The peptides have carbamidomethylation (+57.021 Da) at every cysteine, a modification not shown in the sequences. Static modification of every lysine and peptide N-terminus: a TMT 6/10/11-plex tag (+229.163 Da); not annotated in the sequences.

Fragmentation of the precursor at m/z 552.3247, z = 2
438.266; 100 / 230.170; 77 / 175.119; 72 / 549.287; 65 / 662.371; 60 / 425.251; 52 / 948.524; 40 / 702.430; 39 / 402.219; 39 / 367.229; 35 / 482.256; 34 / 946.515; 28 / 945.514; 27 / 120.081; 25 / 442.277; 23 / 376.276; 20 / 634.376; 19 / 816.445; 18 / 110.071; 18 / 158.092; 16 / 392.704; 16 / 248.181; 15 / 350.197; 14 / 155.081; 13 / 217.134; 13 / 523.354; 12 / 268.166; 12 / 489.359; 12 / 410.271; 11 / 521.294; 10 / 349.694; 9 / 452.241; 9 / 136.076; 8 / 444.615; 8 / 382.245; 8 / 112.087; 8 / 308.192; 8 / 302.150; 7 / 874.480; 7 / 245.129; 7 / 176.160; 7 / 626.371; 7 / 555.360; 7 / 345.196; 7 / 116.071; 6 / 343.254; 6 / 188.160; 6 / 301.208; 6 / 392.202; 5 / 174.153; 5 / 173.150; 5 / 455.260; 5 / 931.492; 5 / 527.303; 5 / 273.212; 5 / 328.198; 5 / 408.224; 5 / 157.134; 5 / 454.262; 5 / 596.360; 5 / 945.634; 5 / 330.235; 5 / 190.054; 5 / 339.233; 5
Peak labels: 230.170 = tag ion | 175.119 = y1 | 549.287 = b3 | 662.371 = b4 | 425.251 = y4-NH3 | 702.430 = y6 | 402.219 = b2 | 120.081 = imm F | 442.277 = y4 | 634.376 = a4 | 816.445 = b6 | 158.092 = y1-NH3 | 268.166 = internal IPG | 521.294 = a3 | 112.087 = imm R-NH3 | 555.360 = y5 | 328.198 = y3-NH3
Rank 1: GDFIPGLR 0.99
PTMs: only the fixed ones | Share of listed intensity explained: 48% | Bonds covered: 5 of 7

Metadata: organism=Rattus norvegicus. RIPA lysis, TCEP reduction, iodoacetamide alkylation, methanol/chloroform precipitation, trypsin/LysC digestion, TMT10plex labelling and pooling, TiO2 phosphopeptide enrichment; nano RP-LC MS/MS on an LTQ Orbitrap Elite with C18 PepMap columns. Sample conditions: strain: INS-1E; material: cell lysate; medium: Krebs-Ringer bicarbonate HEPES buffer; multiplexed conditions: high glucose 16.7 mM and low glucose 2.5 mM at 5, 30 and 60 min. For digestion, trypsin was used. Tandem mass spectra were obtained on LTQ Orbitrap Elite.